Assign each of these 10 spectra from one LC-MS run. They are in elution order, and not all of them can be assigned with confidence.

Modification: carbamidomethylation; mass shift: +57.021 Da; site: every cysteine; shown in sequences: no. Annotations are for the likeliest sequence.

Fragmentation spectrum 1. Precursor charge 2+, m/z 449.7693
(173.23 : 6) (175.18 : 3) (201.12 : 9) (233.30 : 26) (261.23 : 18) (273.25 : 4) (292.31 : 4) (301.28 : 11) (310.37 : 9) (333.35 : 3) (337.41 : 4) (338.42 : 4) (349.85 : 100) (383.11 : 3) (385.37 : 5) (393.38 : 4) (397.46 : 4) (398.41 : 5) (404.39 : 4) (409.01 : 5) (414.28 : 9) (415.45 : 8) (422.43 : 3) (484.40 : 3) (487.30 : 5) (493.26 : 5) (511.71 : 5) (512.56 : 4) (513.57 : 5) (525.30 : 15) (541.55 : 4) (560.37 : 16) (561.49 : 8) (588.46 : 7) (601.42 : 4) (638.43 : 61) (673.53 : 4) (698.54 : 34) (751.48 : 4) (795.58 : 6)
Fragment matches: 261.23: y2, 487.30: y4, 601.42: y5, 301.28: y5++, 698.54: y6, 349.85: y6++, 393.38: y7++, 201.12: b2, 525.30: b5, 638.43: b6, 173.23: a2
ID: LSPNLINK
Confidence: 90%
Modifications: none; Molecular formula: C40H71N11O12; Monoisotopic mass: 897.5284 Da; Protein's organism: Drosophila melanogaster

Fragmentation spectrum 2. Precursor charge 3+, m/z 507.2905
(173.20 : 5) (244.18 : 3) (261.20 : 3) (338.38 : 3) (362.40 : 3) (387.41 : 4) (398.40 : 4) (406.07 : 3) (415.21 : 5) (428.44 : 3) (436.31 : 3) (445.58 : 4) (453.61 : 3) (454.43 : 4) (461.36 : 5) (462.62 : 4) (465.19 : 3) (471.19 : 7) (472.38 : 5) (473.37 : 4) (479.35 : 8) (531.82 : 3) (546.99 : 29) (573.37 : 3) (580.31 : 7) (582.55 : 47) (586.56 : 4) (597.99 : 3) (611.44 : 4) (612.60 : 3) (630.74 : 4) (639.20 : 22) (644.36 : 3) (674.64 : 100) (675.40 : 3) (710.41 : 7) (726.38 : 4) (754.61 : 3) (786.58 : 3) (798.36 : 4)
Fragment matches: no assignments
ID: unidentified

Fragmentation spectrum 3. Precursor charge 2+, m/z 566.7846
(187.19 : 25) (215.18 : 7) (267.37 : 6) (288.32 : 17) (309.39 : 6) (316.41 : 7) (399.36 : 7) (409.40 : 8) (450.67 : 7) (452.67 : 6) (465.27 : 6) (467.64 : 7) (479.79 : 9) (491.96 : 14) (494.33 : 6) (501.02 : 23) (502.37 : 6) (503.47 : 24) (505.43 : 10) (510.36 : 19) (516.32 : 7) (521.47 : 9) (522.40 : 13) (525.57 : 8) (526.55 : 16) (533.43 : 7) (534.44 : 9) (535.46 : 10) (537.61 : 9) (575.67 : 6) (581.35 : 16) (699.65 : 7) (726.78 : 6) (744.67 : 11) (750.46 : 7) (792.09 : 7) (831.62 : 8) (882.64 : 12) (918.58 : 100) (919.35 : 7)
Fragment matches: 409.40: y3, 581.35: y5, 744.67: y6, 831.62: y7, 918.58: y8, 516.32: y9++, 215.18: b2, 534.44: b5-H2O, 187.19: a2
ID: TISSYTAFSR
Confidence: 98%
Modifications: none; Molecular formula: C50H77N13O17; Monoisotopic mass: 1131.5560 Da; Protein's organism: Drosophila melanogaster

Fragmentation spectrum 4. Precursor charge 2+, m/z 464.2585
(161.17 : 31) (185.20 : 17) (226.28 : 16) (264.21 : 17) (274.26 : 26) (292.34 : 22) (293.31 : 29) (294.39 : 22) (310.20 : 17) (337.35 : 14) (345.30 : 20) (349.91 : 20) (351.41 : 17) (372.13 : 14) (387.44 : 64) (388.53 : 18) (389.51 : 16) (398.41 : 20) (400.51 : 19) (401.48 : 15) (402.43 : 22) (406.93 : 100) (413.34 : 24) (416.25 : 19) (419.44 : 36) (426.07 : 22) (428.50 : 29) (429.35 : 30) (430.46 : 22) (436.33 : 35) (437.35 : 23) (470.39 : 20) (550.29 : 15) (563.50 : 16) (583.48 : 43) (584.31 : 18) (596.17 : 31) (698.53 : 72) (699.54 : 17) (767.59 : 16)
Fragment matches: no assignments
ID: no reliable match

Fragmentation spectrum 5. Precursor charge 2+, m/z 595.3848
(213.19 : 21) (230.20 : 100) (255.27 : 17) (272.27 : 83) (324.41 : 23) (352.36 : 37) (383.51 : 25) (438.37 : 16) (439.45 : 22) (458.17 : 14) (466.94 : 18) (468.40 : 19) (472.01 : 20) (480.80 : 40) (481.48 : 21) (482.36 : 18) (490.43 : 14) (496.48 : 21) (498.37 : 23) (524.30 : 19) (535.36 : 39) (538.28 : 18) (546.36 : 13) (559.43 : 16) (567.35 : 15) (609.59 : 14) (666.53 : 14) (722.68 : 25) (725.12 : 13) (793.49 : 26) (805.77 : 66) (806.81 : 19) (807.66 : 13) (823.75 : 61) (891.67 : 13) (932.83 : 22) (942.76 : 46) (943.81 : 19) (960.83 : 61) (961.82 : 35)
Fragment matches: no assignments
ID: none found

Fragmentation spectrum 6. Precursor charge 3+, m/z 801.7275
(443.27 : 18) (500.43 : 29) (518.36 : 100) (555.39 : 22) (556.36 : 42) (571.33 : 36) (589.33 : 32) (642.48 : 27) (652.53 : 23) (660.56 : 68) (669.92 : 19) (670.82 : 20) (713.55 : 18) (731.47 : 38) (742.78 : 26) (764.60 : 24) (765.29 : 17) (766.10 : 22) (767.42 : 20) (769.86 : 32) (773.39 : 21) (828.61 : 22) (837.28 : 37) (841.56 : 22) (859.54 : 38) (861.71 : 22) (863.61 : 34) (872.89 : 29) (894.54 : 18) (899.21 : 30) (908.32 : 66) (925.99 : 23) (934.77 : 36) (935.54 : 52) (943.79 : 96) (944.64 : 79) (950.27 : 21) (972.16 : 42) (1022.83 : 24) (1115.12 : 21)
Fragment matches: 518.36: y5, 589.33: y6, 660.56: y7, 731.47: y8, 859.54: y10, 837.28: b17++, 908.32: b19++, 943.79: b20++, 972.16: b21++, 1022.83: b22++, 1115.12: b24++, 443.27: y4-H2O, 841.56: y10-H2O, 863.61: b18-H2O++, 899.21: b19-H2O++, 642.48: b6 or y7-H2O
ID: TWEAGPGKLESMTGVGAAAAGTGQR
Confidence: 90%
Modifications: none; Molecular formula: C101H163N31O35S; Monoisotopic mass: 2402.1649 Da; Protein's organism: Drosophila melanogaster

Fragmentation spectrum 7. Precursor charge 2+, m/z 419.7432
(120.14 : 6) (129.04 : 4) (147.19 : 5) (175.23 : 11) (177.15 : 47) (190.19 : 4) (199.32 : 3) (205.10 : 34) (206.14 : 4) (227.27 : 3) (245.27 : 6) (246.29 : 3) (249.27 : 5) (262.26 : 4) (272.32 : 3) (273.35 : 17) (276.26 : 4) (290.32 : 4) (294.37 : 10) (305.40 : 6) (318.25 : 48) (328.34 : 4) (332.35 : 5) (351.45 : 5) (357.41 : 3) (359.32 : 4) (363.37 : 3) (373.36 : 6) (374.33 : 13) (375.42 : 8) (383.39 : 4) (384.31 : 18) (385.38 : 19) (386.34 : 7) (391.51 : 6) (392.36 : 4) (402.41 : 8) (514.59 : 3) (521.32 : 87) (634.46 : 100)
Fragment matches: 147.19: y1, 294.37: y2, 351.45: y3, 521.32: y5, 634.46: y6, 205.10: b2, 318.25: b3, 276.26: y2-H2O, 177.15: a2, 290.32: a3, 120.14: imm F
ID: GFLIGGFK
Confidence: 80%

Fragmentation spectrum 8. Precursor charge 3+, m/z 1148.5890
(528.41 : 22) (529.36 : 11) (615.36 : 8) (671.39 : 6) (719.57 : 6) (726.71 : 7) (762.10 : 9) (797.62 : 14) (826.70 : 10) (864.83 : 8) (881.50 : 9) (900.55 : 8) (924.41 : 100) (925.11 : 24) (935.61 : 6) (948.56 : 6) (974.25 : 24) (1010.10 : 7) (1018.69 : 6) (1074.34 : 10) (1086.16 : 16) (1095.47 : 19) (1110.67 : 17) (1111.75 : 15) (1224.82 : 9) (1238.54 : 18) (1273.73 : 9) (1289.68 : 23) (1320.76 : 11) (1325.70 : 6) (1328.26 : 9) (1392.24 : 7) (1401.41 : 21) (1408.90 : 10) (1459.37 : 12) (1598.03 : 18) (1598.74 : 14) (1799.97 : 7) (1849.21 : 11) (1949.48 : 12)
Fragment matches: 528.41: y5, 726.71: y7, 900.55: y9, 1224.82: y12, 1408.90: y14, 762.10: y15++, 797.62: y16++, 924.41: y19++, 1074.34: y22++, 1598.03: b18, 1018.69: b23++, 1320.76: y28-H2O++, 881.50: b10-H2O, 1110.67: y11 or b25++
ID: GQSQTGGIGIAGVGNSNVPVGANPSNPISSVVGPQAR
Confidence: 90%
Modifications: none; Molecular formula: C144H239N47O51; Monoisotopic mass: 3442.7553 Da; Protein's organism: Drosophila melanogaster

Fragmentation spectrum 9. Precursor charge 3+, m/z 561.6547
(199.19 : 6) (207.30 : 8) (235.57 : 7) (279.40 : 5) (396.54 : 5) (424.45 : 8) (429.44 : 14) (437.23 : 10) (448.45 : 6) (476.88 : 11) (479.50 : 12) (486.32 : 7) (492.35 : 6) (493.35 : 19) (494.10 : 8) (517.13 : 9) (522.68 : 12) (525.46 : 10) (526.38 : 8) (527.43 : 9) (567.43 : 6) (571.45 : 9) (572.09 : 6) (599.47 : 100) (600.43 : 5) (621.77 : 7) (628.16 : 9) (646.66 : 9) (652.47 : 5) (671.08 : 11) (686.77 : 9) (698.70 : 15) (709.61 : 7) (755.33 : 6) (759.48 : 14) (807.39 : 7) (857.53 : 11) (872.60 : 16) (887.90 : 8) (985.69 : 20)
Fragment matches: 429.44: y5, 599.47: y7, 698.70: y8, 759.48: b6, 872.60: b7, 985.69: b8, 493.35: b8++, 571.45: b10++, 628.16: b11++, 525.46: y6-NH3, 600.43: y7 isotope
ID: KECEVILLVGLPGAGK
Confidence: 90%
Modifications: only the fixed ones; Molecular formula: C75H131N19O22S; Monoisotopic mass: 1681.9437 Da

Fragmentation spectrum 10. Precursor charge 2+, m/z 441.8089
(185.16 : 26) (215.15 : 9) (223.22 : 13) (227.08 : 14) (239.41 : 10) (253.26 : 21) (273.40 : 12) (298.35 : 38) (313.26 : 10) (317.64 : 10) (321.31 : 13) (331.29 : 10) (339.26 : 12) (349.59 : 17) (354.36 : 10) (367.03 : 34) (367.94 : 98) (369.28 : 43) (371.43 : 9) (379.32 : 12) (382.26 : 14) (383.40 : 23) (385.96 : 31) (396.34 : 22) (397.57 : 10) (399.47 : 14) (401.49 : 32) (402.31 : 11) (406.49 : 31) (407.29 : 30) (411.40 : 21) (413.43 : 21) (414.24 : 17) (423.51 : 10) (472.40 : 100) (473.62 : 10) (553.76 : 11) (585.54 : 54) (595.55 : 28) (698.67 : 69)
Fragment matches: 401.49: y3, 472.40: y4, 585.54: y5, 698.67: y6, 185.16: b2, 298.35: b3, 411.40: b4, 595.55: b6, 383.40: y3-H2O or a4, 402.31: y3 isotope
ID: LALIALLR
Confidence: 80%

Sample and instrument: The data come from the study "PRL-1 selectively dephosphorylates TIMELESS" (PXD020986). The sample originates from Drosophila melanogaster. Conditions of this sample: strain: S2; material: cells, immunoprecipitated gel band. Peptides were generated by digestion with trypsin. The instrument was LTQ Orbitrap Elite, and the fragmentation method was CID. Fragment tolerance: 0.5 m/z.